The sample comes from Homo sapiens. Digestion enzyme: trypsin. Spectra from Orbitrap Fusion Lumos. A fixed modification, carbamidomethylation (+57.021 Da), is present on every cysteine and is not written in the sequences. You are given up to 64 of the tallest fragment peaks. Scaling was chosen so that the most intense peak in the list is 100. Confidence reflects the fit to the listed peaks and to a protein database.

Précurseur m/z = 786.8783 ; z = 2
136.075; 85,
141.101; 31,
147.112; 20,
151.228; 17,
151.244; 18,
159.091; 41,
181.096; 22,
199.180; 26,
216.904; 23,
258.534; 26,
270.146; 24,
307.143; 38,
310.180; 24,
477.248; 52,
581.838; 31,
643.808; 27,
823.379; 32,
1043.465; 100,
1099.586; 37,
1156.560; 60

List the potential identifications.
APTFLGYSMQGLCK
Assignment confidence: 0.99

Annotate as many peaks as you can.
Y immonium at 136.08, a2 at 141.10, y1 at 147.11, b3 at 270.15, y2 at 307.14, y4 at 477.25, y7 at 823.38, y9 at 1043.47, y10 at 1156.56

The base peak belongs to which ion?
m/z 1043.465 = y9; the last 9 residues (GYSMQGLCK), charge 1+.

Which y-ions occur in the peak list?
y1, y2, y4, y7, y9 and y10.

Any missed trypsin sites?
Zero missed sites.

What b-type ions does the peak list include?
b3.